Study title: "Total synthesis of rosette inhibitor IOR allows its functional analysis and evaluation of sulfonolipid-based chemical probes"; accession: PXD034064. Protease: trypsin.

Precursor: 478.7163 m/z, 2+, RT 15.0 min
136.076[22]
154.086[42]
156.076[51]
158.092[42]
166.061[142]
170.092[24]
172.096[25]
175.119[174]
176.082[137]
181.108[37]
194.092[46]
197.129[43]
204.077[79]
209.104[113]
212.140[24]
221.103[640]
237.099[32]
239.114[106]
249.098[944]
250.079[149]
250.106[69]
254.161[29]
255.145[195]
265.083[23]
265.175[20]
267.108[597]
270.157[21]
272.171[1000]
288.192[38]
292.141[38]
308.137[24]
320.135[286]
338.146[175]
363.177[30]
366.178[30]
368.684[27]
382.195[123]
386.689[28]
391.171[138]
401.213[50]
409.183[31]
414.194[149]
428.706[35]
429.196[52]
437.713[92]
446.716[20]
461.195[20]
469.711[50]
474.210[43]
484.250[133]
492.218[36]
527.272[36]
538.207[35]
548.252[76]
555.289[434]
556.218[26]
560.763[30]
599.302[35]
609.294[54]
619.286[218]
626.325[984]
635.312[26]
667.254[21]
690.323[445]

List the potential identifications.
EHAAM(+15.99)EPR
Certainty: confident, 99%

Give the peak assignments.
{"y2": 272.171, "y6-64": 626.325, "b2-18": 249.098, "b2": 267.108, "y6": 690.323, "y5-64": 555.289, "b3-18": 320.135, "y5": 619.286, "y2-17": 255.145, "b3": 338.146, "y1": 175.119, "y7(2+)": 414.194, "b4-18": 391.171, "y4-64": 484.250, "y7-64(2+)": 382.195, "internal HA": 209.104, "a2": 239.114, "y4": 548.252, "y3": 401.213, "p-18(2+)": 469.711, "y1-17": 158.092, "internal HA-28": 181.108, "b5-64": 492.218, "b5-18": 538.207, "b4": 409.183, "y2-18": 254.161, "b5": 556.218, "b6-18": 667.254, "p-64(2+)": 446.716}

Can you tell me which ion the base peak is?
Peak at m/z 272.171, assigned y2: the last 2 residues (PR), charge 1+.

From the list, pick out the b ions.
b2, b3, b4 and b5.

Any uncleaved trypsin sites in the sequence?
None present.